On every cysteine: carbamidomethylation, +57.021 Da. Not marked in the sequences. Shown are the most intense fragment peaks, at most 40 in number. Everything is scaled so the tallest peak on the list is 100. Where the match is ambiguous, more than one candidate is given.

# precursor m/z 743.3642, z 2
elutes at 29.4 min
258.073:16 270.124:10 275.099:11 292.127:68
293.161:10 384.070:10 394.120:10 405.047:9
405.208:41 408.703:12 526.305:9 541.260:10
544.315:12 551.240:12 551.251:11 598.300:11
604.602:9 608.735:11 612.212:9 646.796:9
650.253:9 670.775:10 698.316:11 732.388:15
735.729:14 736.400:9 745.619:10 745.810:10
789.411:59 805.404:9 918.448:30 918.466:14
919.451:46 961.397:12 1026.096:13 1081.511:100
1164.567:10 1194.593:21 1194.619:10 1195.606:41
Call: YQIYEGTSQIQR
Reliability: 99%
Molecular formula: C65H100N18O22; Monoisotopic mass: 1484.7260 Da; Precursor error: -8.1 ppm; Bond coverage: 6 of 11; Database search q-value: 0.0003; Observed mass: 1484.714 Da; Specificity: one end was not made by the enzyme; Order not shown by the fragments: Y1-Q2, T7-S8, Q9-R12
Peaks accounted for:
544.315,y4
732.388,y6 +TS
789.411,y7 +G
918.466,y8 +E
1081.511,y9 +Y
541.260,y9 2+
1194.619,y10 +I
292.127,b2 +YQ
405.208,b3 +I
526.305,y4-H2O
275.099,b2-NH3
551.251,b4-NH3

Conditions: Experimental condition: organism: Macaca fascicularis; material: sperm. Protease: trypsin. Which instrument? timsTOF Pro.